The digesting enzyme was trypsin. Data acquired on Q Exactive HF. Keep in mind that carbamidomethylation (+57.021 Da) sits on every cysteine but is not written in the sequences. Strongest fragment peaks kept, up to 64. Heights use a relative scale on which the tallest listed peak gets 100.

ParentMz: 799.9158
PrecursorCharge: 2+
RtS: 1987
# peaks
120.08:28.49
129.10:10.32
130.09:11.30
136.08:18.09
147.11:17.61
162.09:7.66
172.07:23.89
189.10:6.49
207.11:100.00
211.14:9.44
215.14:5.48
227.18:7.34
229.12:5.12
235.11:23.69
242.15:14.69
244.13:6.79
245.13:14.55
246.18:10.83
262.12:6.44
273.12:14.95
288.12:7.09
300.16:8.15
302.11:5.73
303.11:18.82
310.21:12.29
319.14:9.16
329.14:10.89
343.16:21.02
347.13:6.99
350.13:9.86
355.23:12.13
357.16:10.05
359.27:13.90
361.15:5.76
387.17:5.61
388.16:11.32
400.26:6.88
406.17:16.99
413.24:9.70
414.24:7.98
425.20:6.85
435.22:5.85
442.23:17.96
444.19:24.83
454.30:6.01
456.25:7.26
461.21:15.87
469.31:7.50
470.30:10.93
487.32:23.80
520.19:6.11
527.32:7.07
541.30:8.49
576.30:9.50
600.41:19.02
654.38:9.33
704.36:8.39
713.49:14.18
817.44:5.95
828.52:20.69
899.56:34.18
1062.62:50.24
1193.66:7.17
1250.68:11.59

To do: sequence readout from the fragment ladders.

Precursor at m/z 799.9158 and 2+, hence neutral mass 1597.817 Da.

y ions in order from the C-terminus, measured from water plus a proton (19.018):
y1 147.11: +128.09 = K
y2 246.18: +99.07 = V
y3 359.27: +113.09 = L/I
y4 487.32: +128.05 = Q
y5 600.41: +113.09 = L/I
y6 713.49: +113.08 = L/I
y7 828.52: +115.03 = D
y8 899.56: +71.04 = A
y9 1062.62: +163.06 = Y
y10 1193.66: +131.04 = M
y11 1250.68: +57.02 = G
The gap from the last y ion to the whole peptide (MH+) is 348.14, which corresponds to a gap that this step does not resolve

Take a proton (1.007) as the start and read the b series from the N-terminus:
b2 235.11: +234.10 = a gap that may be A + Y, or F + S, or H + P (this step gives no order)
b4 406.17: +171.06 = a gap that may be G + N (this step gives no order)

Joining the ladders at b 235.11 and y 1250.68: 114.04 = N

From these steps alone: [234.10 Da]NGMYADLLQLVK. Each L may be isoleucine.

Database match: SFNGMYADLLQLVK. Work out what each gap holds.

SF accounts for the 234.10 gap (calc. 234.100).
Whole peptide: calculated 1597.817 Da, measured 1597.817.

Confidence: 99%
Assigned peaks: {"y1": 147.11, "y2": 246.18, "y3": 359.27, "y4": 487.32, "y5": 600.41, "y6": 713.49, "y7": 828.52, "y8": 899.56, "y9": 1062.62, "y10": 1193.66, "y11": 1250.68, "b2": 235.11, "b4": 406.17, "y1-H2O": 129.10, "y1-NH3": 130.09, "y4-H2O": 469.31, "y4-NH3": 470.30, "b4-H2O": 388.16, "b5-NH3": 520.19, "a2": 207.11, "int(NG)": 172.07, "int(LL)": 227.18, "int(DL)": 229.12, "int(LQ)": 242.15, "int(FN)": 262.12, "int(ADL)": 300.16, "int(NGM)": 303.11, "int(FNG)": 319.14, "int(YAD)": 350.13, "int(LLQ)": 355.23, "int(ADLL)": 413.24, "int(LQLV)": 454.30, "immonium F": 120.08, "immonium Y": 136.08}